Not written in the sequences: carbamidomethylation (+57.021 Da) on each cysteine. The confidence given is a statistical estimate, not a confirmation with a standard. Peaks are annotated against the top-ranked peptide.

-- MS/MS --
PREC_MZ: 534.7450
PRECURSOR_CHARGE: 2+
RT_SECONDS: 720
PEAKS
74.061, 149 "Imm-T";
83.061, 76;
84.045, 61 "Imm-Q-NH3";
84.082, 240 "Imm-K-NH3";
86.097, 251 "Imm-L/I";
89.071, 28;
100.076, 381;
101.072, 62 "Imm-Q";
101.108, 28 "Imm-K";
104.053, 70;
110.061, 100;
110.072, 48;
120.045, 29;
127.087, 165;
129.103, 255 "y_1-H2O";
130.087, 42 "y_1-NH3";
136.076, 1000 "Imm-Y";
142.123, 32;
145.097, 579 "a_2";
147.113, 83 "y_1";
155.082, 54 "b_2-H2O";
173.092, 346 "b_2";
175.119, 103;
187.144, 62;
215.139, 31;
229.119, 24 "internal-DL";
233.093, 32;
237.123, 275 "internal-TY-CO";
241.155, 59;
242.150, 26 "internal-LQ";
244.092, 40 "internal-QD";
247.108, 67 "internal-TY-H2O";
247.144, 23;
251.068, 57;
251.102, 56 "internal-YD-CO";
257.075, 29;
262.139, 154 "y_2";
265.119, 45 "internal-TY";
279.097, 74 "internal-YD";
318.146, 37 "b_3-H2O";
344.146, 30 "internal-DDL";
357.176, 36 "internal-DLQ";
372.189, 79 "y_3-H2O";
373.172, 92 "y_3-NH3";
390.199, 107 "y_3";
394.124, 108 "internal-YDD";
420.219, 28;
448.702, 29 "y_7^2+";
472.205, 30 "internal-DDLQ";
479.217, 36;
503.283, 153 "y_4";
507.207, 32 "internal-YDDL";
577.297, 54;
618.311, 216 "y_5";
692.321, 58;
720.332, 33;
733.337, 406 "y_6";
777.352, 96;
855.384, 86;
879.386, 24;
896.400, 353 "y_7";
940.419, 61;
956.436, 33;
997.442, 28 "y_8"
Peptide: ATYDDLQDK
Estimated confidence: very high, 99%
Could also be: none in contention
Explained intensity: 75%
Bond coverage: 8 of 8
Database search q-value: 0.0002
Neutral mass: 1067.475 Da

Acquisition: organism=Myxococcus xanthus DK 1622. The protein sample was treated with trypsin for digestion. The peptides were measured on Q Exactive.